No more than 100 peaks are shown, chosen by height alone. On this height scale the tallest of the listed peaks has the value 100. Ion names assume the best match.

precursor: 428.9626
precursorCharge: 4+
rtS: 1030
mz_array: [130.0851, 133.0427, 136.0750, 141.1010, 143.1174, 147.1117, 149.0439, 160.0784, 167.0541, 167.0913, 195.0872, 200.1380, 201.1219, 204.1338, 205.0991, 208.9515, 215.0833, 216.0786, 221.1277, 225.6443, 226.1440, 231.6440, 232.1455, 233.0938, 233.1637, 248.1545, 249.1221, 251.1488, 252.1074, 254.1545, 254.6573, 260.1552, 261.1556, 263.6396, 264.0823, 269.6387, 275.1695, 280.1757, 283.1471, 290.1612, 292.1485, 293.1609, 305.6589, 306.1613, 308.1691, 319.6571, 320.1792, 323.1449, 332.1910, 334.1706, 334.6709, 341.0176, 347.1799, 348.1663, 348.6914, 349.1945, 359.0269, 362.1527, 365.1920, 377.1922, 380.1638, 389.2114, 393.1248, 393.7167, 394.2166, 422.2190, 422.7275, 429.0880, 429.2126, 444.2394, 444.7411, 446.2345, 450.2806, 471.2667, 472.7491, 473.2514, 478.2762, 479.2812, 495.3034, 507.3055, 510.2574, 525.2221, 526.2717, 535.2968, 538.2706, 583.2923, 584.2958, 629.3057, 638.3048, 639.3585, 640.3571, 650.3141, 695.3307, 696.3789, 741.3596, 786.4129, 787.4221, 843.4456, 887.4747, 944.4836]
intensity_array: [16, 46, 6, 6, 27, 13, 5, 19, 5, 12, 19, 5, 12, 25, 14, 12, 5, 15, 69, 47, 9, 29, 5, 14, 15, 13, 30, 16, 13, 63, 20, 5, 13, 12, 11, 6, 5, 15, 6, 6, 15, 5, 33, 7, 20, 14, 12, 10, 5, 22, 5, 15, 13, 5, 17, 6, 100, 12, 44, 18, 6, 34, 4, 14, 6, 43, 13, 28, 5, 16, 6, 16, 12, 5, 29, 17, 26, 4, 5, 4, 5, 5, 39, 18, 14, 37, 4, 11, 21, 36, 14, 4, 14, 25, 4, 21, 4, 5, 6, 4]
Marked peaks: y1-17 130.09 | Imm-C(cam) 133.04 | a2 143.12 | y1 147.11 | y2 204.13 | y3 275.17 | a3 280.18 | b3-18 290.16 | y5^2 292.15 | b3 308.17 | b6^2 319.66 | b4-18 347.18 | y6^2 348.69 | y6^2 13C 349.19 | MTF-18 internal 362.15 | b4 365.19 | MTF internal 380.16 | y4 389.21 | C(+57.02)MT internal 393.12 | y7^2 422.22 | a5 450.28 | y8^2 472.75 | y8^2 13C 473.25 | b5 478.28 | b5 13C 479.28 | y9^2 538.27 | y5 583.29 | y5 13C 584.30 | b6 638.30 | y6 696.38 | y7 843.45 | y8 944.48
Match: GLHGIC(+57.02)MTFLH(+57.02)NAGK
Probability correct: 0.65
Competing matches: something else (confidence 0.35)

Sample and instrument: The enzyme used for digestion was trypsin. The measurements used Q Exactive as the mass spectrometer and HCD for fragmentation.